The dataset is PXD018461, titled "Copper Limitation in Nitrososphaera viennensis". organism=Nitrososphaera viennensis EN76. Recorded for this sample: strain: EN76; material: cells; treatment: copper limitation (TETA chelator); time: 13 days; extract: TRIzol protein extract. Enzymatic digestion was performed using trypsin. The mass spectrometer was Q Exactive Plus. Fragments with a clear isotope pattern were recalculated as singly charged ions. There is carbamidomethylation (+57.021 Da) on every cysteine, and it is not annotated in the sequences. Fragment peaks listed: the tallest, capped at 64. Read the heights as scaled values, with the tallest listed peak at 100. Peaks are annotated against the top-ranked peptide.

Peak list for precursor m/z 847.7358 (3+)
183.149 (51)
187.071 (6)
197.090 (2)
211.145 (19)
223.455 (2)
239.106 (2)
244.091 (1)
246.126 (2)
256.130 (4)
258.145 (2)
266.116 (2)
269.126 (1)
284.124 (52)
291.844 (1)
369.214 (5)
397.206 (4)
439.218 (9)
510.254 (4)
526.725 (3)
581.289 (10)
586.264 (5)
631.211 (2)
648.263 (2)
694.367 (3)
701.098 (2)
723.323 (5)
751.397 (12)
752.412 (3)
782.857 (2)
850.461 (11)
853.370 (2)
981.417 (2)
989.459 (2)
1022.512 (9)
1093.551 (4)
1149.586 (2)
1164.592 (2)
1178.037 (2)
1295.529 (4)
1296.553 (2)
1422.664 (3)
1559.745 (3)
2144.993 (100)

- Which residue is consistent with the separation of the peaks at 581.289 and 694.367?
  Gap: 113.078 | Match: leucine or isoleucine (L/I) | Residue mass: 113.084

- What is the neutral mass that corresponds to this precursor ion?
  Applying (m/z − 1.00728) × 3 yields 2540.186 Da.

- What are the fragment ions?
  {"439.218": "y3 +YEK", "510.254": "y4 +A", "581.289": "y5 +A", "694.367": "y6 +L", "751.397": "y7 +G", "850.461": "y8 +V", "1022.512": "y10 +GD", "1093.551": "y11 +A", "1164.592": "y12 +A", "1422.664": "y14 +EE", "1559.745": "y15 +H", "2144.993": "y21", "187.071": "b2 +DA", "284.124": "b3 +P", "397.206": "b4 +L", "258.145": "y2-H2O", "266.116": "b3-H2O", "256.130": "a3", "369.214": "a4", "183.149": "int(PL-CO)", "211.145": "int(PL)", "244.091": "int(AGD)", "586.264": "int(PASMQA)"}

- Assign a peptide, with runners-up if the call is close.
  DAPLPASMQAHEEAAGDVGLAAYEK
How sure: near certain

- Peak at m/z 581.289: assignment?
  m/z 581.289 is assigned as y5, that is, the last 5 residues (AAYEK), charge 1+.

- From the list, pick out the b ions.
  b2, b3 and b4.

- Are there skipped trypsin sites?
  Count: 0.

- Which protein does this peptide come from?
  Uncharacterized protein (NVIE_010650, A0A060HNZ6), residues 72 to 96.